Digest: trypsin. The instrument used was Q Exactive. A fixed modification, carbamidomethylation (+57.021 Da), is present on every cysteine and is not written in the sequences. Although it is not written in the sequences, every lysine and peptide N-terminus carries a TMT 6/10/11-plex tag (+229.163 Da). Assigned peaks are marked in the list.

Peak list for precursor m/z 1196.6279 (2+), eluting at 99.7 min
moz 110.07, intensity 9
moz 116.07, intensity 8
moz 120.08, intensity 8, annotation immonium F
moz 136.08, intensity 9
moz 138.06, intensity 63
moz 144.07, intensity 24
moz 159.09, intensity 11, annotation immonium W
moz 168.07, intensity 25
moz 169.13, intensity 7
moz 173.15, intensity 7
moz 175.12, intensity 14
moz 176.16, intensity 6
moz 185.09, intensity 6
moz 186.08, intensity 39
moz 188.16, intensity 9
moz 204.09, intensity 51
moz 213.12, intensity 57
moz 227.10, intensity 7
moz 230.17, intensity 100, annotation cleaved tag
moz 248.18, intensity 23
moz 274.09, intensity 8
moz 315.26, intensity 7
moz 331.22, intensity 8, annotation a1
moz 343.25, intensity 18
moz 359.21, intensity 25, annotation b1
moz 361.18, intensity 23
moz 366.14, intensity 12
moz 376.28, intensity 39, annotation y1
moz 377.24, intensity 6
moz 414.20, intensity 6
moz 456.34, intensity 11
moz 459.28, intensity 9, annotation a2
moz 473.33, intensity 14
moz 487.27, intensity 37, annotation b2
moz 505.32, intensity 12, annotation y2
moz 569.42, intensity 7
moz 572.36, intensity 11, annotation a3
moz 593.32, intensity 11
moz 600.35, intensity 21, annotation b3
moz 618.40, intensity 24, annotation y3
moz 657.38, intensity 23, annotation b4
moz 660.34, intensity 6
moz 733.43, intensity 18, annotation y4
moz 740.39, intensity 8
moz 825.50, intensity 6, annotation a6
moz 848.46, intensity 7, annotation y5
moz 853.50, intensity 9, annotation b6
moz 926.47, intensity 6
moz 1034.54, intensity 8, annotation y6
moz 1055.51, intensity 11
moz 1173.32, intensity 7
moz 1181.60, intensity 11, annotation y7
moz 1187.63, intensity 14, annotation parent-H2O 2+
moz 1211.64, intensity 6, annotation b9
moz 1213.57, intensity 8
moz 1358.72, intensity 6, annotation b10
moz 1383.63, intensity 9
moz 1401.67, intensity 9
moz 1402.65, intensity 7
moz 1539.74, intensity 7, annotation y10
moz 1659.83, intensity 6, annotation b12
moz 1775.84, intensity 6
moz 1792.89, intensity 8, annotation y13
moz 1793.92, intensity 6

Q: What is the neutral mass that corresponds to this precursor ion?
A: 2391.241 Da; that is (m/z − 1.00728) times 2.

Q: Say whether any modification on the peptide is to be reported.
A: Yes. Reportable: deamidation on N13.

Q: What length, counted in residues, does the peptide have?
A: The peptide has 16 residues.

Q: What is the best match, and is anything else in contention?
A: {"EQLGPVTQEFWDN[Deamidated]LEK": "confident, 99%"}

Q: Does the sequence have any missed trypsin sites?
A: Zero.

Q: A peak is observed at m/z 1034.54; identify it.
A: The annotation at m/z 1034.54 is y6, which stands for the last 6 residues (WDNLEK), charge 1+.